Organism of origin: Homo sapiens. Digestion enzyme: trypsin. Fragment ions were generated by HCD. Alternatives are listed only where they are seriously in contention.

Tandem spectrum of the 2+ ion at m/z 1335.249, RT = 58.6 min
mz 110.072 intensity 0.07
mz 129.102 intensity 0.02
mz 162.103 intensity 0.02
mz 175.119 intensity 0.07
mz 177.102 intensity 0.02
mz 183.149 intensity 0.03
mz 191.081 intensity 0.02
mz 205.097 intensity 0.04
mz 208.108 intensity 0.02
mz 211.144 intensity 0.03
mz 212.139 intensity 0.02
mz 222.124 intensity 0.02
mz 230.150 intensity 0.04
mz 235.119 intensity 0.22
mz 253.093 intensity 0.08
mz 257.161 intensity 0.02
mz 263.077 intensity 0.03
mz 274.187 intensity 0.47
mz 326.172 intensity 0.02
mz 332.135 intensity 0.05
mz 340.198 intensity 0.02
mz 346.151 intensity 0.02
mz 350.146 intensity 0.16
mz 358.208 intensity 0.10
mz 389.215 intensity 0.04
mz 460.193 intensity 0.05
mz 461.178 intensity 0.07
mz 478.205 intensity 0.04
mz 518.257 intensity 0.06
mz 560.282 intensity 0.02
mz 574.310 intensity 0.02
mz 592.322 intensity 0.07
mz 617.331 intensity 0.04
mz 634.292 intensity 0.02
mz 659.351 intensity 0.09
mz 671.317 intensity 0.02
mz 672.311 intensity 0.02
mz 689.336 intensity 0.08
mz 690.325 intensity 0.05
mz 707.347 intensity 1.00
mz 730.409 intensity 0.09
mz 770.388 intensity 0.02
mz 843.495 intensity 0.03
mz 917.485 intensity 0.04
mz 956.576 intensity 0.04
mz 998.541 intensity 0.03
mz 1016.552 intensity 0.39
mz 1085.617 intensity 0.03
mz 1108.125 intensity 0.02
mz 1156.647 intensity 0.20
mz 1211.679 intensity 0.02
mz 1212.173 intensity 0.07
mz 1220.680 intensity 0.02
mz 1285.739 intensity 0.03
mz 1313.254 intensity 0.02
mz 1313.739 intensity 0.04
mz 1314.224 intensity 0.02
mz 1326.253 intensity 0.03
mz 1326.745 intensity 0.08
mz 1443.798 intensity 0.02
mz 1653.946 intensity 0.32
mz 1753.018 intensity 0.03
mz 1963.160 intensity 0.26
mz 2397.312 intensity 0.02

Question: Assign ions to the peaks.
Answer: y1 (175.119), y2 (274.187), y3 (389.215), y4 (518.257), y5 (617.331), y6 (730.409), y7 (843.495), y8 (956.576), y9 (1085.617), y11 (1285.739), y13 (1443.798), y15 (1653.946), y16 (1753.018), y18 (1963.160), y20^2 (1108.125), y21^2 (1156.647), y22^2 (1220.680), b2 (230.150), b3 (358.208), b5 (592.322), b6 (707.347), b8 (917.485), b9 (1016.552), y2-NH3 (257.161), y22-H2O^2 (1211.679), y22-NH3^2 (1212.173), b2-H2O (212.139), b3-H2O (340.198), b5-H2O (574.310), b6-H2O (689.336), b6-NH3 (690.325), b9-H2O (998.541), prec-H2O^2 (1326.253), prec-NH3^2 (1326.745), int PL-CO (183.149), int PL (211.144), int PH (235.119), int HD (253.093), int DPL (326.172), int PHD (350.146), int QPHD (478.205), int PHDPL (560.282), int PHDPLV (659.351), immonium H (110.072)

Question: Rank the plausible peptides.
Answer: TKQPHDPLVPLSASIELILVEDVR
Certainty: 0.99

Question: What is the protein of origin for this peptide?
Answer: Nuclear pore membrane glycoprotein 210 (NUP210, Q8TEM1), residues 873 to 896.

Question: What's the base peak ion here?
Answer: You are looking at b6 at m/z 707.347, which corresponds to the first 6 residues (TKQPHD), charge 1+.

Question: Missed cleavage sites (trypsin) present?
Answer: Yes; the enzyme missed 1, after K2.